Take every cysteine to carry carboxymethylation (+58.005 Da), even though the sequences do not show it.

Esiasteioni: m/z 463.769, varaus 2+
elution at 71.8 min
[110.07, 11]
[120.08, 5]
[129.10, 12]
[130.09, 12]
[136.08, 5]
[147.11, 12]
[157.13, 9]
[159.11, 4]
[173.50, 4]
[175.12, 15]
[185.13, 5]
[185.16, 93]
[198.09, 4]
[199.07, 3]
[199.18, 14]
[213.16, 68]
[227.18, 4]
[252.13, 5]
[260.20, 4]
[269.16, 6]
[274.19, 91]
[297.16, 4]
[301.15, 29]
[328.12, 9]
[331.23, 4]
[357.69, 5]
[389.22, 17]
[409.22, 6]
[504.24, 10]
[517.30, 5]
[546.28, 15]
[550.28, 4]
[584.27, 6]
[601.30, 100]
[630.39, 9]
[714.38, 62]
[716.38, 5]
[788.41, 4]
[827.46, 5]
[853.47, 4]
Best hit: VILPDDVR
Estimated confidence: 99%
Also possible: -
PTMs: none | Formula: C41H71N11O13 | Monoisotopic mass: 925.5233 Da | Matched intensity: 77% | Bonds covered: 7 of 7 | Protein match: Rab-like protein 6 (RABL6, Q3YEC7) | Taxon: Homo sapiens | Measured neutral mass: 925.523 Da | Residues whose order the peaks leave open: none
Peak annotations:
* 175.12 = y(1)
* 274.19 = y(2)
* 389.22 = y(3)
* 504.24 = y(4)
* 601.30 = y(5)
* 301.15 = y(5)²⁺
* 714.38 = y(6)
* 357.69 = y(6)²⁺
* 827.46 = y(7)
* 213.16 = b(2)
* 584.27 = y(5)-NH3
* 185.16 = a(2)
* 199.18 = int(IL-CO)
* 227.18 = int(IL)
* 328.12 = int(PDD)

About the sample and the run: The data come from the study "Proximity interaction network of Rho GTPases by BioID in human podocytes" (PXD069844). The sample derives from Homo sapiens. Recorded for this sample: material: immortalized podocytes, streptavidin pulldown; treatment: BioID bait Rac1; genotype: nucleotide-free mutant. Enzyme used for proteolysis: trypsin. The instrument in this experiment was Orbitrap Fusion.